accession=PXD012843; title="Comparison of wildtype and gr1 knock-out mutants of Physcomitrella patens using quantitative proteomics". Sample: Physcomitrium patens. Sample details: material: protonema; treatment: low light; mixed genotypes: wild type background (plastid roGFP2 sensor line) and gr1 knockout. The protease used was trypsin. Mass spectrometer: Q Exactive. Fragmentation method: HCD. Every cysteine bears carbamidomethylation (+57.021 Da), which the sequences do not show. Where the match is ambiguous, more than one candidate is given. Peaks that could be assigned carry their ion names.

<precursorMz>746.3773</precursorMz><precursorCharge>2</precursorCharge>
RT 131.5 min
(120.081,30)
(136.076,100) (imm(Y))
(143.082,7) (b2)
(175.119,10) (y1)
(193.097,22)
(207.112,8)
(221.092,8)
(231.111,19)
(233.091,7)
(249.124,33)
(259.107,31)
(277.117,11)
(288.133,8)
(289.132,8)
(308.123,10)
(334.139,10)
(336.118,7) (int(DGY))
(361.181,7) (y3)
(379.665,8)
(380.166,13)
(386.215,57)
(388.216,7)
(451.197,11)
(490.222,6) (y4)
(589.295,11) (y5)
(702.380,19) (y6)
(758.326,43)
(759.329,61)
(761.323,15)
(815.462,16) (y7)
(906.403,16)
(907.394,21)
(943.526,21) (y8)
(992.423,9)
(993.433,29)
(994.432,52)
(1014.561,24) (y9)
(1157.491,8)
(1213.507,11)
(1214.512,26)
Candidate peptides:
  AADGYAQLIVEGER: 99%
Modified residues: none | Precursor mass error: +2.4 ppm | Matched intensity: 28% | Protein match: VWFA domain-containing protein (LOC112285653, A0A2K1K686) | Order not shown by the fragments: D3-Y5, G12-E13
Apparently also in the isolation window: EFGYSFPCDGPGR [z=2] - 277.117: b2; 334.139: b3; 386.215: y4; 758.326: y7; 992.423: y9